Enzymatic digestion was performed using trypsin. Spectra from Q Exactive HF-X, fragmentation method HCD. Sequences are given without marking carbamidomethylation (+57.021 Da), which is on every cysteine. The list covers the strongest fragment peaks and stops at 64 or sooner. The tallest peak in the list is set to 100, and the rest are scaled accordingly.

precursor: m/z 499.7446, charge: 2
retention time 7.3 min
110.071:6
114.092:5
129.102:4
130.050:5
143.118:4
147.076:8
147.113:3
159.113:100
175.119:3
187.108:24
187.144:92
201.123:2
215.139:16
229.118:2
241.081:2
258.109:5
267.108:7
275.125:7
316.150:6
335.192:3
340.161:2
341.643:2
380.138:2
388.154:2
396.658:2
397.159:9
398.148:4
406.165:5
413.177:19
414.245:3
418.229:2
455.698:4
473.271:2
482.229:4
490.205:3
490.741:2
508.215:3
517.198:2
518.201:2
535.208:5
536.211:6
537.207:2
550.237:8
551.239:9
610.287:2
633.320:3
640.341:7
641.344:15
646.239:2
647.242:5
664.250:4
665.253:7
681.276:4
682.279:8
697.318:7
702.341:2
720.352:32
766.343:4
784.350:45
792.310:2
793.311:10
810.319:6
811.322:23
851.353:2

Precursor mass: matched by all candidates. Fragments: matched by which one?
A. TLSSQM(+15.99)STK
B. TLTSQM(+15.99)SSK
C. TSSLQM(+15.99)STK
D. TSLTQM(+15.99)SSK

A; TLSSQM(+15.99)STK.

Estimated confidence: 99%
Annotation: 187.14 = a(2) | 784.35 = y(7) | 720.35 = y(7)-64 | 215.14 = b(2) | 697.32 = y(6) | 482.23 = y(4) | 129.10 = y(1)-18 | 766.34 = y(7)-18 | 633.32 = y(6)-64 | 335.19 = y(3) | 147.11 = y(1) | 490.74 = precursor-18(2+) | 418.23 = y(4)-64 | 610.29 = y(5) | 340.16 = y(6)-18(2+)